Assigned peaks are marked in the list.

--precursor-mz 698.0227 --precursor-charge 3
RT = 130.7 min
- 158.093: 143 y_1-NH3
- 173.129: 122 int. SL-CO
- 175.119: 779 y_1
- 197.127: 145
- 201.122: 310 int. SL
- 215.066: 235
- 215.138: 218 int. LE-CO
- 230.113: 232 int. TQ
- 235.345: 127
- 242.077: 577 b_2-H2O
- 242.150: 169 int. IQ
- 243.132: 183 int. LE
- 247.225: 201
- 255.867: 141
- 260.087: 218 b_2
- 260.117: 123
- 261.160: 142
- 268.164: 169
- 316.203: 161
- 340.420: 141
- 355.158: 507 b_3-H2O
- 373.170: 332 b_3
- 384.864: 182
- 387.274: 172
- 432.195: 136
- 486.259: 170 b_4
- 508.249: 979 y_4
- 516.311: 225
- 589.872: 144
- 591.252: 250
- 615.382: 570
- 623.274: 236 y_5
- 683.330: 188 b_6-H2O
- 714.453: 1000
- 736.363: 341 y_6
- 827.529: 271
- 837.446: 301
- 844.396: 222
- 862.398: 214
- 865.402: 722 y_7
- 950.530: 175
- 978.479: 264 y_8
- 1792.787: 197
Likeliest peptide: [Carbamidomethyl]-DSLIQSLATQLELDGFER (75%)
Precursor neutral mass: 2091.046 Da

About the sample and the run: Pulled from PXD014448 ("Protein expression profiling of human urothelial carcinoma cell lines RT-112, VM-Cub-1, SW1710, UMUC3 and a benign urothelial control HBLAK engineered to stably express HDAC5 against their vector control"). This sample is of Homo sapiens origin. Conditions of this sample: strain: RT-112; material: cultured cells; genotype: HDAC5 overexpression (lentiviral); health: urothelial carcinoma; medium: DMEM GlutaMAX with 10% fetal calf serum. Enzyme: trypsin. Recorded with HCD fragmentation (instrument: Q Exactive).